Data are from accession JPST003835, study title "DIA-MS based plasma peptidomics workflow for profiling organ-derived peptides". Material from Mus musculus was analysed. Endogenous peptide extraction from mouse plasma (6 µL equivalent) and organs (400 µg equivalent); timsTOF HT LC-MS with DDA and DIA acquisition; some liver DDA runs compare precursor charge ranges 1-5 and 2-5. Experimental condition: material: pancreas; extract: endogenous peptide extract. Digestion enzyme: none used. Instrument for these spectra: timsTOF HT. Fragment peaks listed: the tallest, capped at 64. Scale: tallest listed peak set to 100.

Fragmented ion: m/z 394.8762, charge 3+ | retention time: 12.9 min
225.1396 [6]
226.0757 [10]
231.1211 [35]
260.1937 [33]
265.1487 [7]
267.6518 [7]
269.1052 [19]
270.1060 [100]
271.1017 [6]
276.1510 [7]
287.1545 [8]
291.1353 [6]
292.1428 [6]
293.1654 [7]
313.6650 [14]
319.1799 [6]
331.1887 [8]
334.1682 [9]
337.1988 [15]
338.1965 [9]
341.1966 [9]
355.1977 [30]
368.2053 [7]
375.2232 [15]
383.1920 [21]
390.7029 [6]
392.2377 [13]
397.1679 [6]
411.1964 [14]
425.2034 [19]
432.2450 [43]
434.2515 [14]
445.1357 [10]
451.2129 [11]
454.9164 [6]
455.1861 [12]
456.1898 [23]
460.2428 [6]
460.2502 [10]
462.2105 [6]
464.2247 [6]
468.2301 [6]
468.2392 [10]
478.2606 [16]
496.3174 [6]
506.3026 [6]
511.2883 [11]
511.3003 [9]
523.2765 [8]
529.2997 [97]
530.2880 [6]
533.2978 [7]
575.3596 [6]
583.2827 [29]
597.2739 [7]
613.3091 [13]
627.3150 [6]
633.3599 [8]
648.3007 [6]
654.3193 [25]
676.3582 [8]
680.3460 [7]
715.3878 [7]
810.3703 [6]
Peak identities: 260.1937 [y2]; 375.2232 [y3]; 432.2450 [y4]; 529.2997 [y5]; 265.1487 [y5++]; 715.3878 [y6]; 337.1988 [b3]; 468.2392 [b4]; 654.3193 [b5]; 462.2105 [b8++]; 511.2883 [y5-H2O]; 451.2129 [b4-NH3]; 270.1060 [internal PGD]; 383.1920 [internal PGDI]; 455.1861 [internal HMW]; 456.1898 [internal WPGD]; 583.2827 [internal KHMW]
Proposed sequence: AKHMWPGDIK (confident)
Chemical formula: C54H83N15O13S; Monoisotopic mass: 1181.6015 Da; Precursor error: +4.4 ppm; Intensity explained: 51%; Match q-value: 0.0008